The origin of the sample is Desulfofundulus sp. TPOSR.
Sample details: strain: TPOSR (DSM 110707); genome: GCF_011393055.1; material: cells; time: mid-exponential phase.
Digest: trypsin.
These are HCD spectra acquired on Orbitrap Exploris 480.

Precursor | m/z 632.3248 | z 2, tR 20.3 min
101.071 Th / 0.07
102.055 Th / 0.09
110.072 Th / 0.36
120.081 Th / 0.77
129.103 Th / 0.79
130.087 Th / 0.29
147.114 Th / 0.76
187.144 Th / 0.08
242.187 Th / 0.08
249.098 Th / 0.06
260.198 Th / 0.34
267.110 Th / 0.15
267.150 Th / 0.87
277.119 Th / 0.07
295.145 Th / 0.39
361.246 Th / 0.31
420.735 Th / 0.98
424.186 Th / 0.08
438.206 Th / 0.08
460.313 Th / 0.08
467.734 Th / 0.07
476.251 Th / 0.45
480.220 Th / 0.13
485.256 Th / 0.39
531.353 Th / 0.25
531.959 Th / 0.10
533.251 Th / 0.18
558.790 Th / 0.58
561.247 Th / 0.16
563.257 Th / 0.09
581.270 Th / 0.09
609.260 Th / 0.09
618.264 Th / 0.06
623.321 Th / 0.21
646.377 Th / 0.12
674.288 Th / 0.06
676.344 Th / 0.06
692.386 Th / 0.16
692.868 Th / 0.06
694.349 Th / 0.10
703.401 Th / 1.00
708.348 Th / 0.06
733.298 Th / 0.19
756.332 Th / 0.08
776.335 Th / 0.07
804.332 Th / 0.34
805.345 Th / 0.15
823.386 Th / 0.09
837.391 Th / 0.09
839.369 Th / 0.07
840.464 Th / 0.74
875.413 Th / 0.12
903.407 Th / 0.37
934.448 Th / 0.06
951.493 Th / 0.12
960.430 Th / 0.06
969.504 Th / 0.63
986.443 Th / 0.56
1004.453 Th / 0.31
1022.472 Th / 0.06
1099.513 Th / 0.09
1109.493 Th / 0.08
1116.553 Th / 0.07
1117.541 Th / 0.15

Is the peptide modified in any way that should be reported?
No, none.

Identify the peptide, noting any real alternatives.
FFEHGDAVTLK 99%

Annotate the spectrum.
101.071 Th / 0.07 ?
102.055 Th / 0.09 E immonium
110.072 Th / 0.36 H immonium
120.081 Th / 0.77 F immonium
129.103 Th / 0.79 y1-H2O
130.087 Th / 0.29 y1-NH3
147.114 Th / 0.76 y1
187.144 Th / 0.08 ?
242.187 Th / 0.08 y2-H2O
249.098 Th / 0.06 EH-H2O internal
260.198 Th / 0.34 y2
267.110 Th / 0.15 EH internal
267.150 Th / 0.87 a2
277.119 Th / 0.07 FE internal
295.145 Th / 0.39 b2
361.246 Th / 0.31 y3
420.735 Th / 0.98 y8 2+
424.186 Th / 0.08 b3
438.206 Th / 0.08 ?
460.313 Th / 0.08 y4
467.734 Th / 0.07 ?
476.251 Th / 0.45 y9-H2O 2+
480.220 Th / 0.13 ?
485.256 Th / 0.39 y9 2+
531.353 Th / 0.25 y5
531.959 Th / 0.10 ?
533.251 Th / 0.18 a4
558.790 Th / 0.58 y10 2+
561.247 Th / 0.16 b4
563.257 Th / 0.09 ?
581.270 Th / 0.09 ?
609.260 Th / 0.09 ?
618.264 Th / 0.06 b5
623.321 Th / 0.21 prec-H2O 2+
646.377 Th / 0.12 y6
674.288 Th / 0.06 ?
676.344 Th / 0.06 ?
692.386 Th / 0.16 ?
692.868 Th / 0.06 ?
694.349 Th / 0.10 ?
703.401 Th / 1.00 y7
708.348 Th / 0.06 ?
733.298 Th / 0.19 b6
756.332 Th / 0.08 ?
776.335 Th / 0.07 a7
804.332 Th / 0.34 b7
805.345 Th / 0.15 ?
823.386 Th / 0.09 ?
837.391 Th / 0.09 ?
839.369 Th / 0.07 ?
840.464 Th / 0.74 y8
875.413 Th / 0.12 a8
903.407 Th / 0.37 b8
934.448 Th / 0.06 ?
951.493 Th / 0.12 y9-H2O
960.430 Th / 0.06 ?
969.504 Th / 0.63 y9
986.443 Th / 0.56 b9-H2O
1004.453 Th / 0.31 b9
1022.472 Th / 0.06 ?
1099.513 Th / 0.09 ?
1109.493 Th / 0.08 ?
1116.553 Th / 0.07 ?
1117.541 Th / 0.15 b10

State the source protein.
DUF7744 domain-containing protein (SAMN02745219_00714, A0A1M6CPV5, Desulfofundulus thermosubterraneus), residues 772 to 782.

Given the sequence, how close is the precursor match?
With a calculated m/z of 632.3220, the error comes to +4.4 ppm.

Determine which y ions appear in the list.
y1, y2, y3, y4, y5, y6, y7, y8, y9 and y10.

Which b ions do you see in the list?
b2, b3, b4, b5, b6, b7, b8, b9 and b10.